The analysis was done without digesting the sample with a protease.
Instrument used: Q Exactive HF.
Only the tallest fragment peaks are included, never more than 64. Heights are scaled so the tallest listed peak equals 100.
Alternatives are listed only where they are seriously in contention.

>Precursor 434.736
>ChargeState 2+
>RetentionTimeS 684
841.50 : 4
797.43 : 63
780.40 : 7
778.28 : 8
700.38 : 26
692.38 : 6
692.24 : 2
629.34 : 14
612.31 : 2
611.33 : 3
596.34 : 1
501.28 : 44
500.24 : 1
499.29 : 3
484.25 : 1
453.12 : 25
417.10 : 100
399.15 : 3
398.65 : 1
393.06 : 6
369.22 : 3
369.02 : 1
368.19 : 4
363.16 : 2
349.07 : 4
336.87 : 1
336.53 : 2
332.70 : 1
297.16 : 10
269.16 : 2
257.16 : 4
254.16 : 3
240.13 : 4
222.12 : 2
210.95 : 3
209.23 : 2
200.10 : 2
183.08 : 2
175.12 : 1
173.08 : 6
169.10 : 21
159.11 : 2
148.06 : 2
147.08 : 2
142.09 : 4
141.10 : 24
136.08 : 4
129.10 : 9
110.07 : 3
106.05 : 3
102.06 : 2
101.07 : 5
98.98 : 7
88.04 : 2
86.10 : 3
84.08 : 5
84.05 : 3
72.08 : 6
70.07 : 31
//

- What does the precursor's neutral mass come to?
  It is 867.457 Da, since (m/z − 1.00728) × 2 gives that value.

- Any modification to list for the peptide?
  Nope.

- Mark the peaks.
  y1 at 106.05, y5 at 501.28, y6 at 629.34, y7 at 700.38, y8 at 797.43, b2 at 169.10, b3 at 240.13, b4 at 368.19, b7 at 692.38, y1-H2O at 88.04, y5-NH3 at 484.25, y6-H2O at 611.33, y6-NH3 at 612.31, y8-NH3 at 780.40, b3-H2O at 222.12, a2 at 141.10, int(AQ) at 200.10, int(PR) at 254.16, int(PAQ) at 297.16, immonium P at 70.07, immonium Q-NH3 at 84.05, immonium Q at 101.07

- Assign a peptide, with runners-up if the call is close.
  APAQPRAAS [0.99]

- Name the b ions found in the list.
  b2, b3, b4 and b7.

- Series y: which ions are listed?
  y1, y5, y6, y7 and y8.

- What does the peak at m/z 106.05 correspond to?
  m/z 106.05 is y1: the last residue (S), charge 1+.

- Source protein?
  Cathepsin F (CTSF, Q9UBX1), residues 20 to 28; it is shared, with other genes numbering 1.